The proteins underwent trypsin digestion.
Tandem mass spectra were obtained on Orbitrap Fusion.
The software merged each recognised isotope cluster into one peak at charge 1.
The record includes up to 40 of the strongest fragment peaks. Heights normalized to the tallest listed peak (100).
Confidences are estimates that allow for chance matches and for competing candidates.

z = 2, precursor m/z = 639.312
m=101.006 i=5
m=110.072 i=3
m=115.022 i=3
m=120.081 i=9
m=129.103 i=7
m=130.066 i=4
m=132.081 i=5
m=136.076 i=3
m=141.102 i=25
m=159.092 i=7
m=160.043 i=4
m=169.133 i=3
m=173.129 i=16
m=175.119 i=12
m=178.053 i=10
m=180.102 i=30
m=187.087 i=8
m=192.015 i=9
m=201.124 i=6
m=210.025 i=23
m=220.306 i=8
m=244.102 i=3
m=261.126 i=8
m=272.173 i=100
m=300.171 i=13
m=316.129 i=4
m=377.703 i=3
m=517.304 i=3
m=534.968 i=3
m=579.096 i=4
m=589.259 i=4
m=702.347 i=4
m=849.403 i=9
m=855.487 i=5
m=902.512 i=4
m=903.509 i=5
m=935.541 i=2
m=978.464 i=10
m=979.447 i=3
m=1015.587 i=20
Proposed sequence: LWEFLSDDPR
Confidence: confident
Modifications: none; Theoretical neutral mass: 1276.6088 Da; Matched intensity: 46%; Cleavages seen: 5 of 9; Order not shown by the fragments: L1-W2, E3-F4, S6-D8
Assigned peaks: 120.081: immonium F, 159.092: immonium W, 173.129: LS-CO internal, 175.119: y1, 201.124: LS internal, 272.173: y2, 300.171: b2, 316.129: WE internal, 589.259: y5, 702.347: y6, 978.464: y8